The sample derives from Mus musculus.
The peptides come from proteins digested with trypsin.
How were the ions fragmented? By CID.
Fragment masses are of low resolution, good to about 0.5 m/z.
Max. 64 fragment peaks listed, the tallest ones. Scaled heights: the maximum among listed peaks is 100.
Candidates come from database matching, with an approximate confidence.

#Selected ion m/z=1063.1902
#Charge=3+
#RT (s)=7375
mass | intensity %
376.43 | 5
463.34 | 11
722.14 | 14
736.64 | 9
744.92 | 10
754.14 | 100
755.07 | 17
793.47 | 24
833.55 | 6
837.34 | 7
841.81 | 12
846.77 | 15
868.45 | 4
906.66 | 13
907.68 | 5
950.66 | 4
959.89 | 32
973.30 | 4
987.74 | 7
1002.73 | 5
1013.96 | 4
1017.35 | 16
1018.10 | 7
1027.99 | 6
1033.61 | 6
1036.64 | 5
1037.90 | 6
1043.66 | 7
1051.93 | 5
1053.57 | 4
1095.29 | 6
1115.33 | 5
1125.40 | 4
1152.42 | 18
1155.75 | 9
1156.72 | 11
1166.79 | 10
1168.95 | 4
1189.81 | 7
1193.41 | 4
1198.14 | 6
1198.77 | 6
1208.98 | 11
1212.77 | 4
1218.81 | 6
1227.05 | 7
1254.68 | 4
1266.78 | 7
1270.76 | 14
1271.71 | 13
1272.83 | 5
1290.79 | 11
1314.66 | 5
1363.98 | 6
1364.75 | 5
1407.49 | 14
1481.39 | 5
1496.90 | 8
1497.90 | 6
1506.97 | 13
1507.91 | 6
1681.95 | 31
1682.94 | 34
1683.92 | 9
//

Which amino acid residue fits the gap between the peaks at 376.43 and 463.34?
Measured gap 86.91 versus residue mass 87.03: a match to serine (S).

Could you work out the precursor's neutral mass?
3186.549 Da. Working: subtract the proton mass 1.00728 from the m/z, then multiply by 3.

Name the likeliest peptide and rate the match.
1. NIFSFYLNRDPEGQPGGELM[+15.9949]LGGTDSK[+229.1629], probability 98%

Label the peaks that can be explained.
754.14: y13(2+), 1682.94: b14+i, 959.89: y17(2+), 1681.95: b14, 793.47: y6, 1152.42: y20(2+), 1017.35: y18(2+), 846.77: y15(2+), 1270.76: b10, 1407.49: y24(2+), 1271.71: b10+i, 1506.97: y13, 906.66: y7, 841.81: b14(2+), 463.34: y2, 1208.98: y21(2+), 744.92: y13-H2O(2+), 1166.79: y9, 736.64: y5, 1155.75: b9, 1496.90: b12, 1198.14: b21(2+), 1363.98: y23(2+), 1507.91: y13+i, 1095.29: y19(2+), 1497.90: b12+i, 1002.73: b18-H2O(2+), 907.68: y7+i, 1036.64: y8-NH3, 376.43: y1, 950.66: y17-H2O(2+), 1053.57: y8

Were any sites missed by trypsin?
1 in total, after R9.

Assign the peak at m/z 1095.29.
Peak m/z 1095.29 -> y19(2+): the last 19 residues (RDPEGQPGGELMLGGTDSK), charge 2+.